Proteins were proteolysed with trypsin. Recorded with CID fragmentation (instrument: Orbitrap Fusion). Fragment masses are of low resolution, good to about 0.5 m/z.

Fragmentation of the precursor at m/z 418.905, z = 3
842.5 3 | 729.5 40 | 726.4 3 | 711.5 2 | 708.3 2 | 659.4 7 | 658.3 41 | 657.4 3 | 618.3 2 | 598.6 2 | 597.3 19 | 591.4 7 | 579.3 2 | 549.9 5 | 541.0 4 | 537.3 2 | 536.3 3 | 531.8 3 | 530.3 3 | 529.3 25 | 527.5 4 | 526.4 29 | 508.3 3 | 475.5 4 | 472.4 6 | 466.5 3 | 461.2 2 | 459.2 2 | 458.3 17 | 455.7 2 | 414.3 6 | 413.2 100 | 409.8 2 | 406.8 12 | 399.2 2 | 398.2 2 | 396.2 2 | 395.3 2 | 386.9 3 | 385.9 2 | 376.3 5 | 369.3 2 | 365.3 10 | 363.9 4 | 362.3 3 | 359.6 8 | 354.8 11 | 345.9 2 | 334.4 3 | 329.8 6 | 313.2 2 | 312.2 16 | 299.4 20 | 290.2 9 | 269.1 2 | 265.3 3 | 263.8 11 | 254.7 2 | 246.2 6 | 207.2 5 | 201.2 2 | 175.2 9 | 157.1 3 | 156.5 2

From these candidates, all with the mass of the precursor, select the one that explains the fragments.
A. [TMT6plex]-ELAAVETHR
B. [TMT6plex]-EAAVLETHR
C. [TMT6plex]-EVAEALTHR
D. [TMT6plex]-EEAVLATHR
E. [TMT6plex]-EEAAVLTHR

C, i.e. [TMT6plex]-EVAEALTHR. Match counts for b and y ions: 9 for A, 8 for B, 19 for C, 11 for D and 12 for E.

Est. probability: 0.99
What each peak is: y1 = 175.2; y4(2+) = 263.8; y5-H2O(2+) = 290.2; y5(2+) = 299.4; y2 = 312.2; y6-H2O(2+) = 354.8; y6(2+) = 363.9; b5(2+) = 365.3; y3-H2O = 395.3; b2 = 458.3; b2 13C = 459.2; y4 = 526.4; y4 13C = 527.5; b3 = 529.3; b3 13C = 530.3; b8(2+) = 541.0; y5 = 597.3; b4 = 658.3; b4 13C = 659.4; y6 = 726.4; b5 = 729.5; b6 = 842.5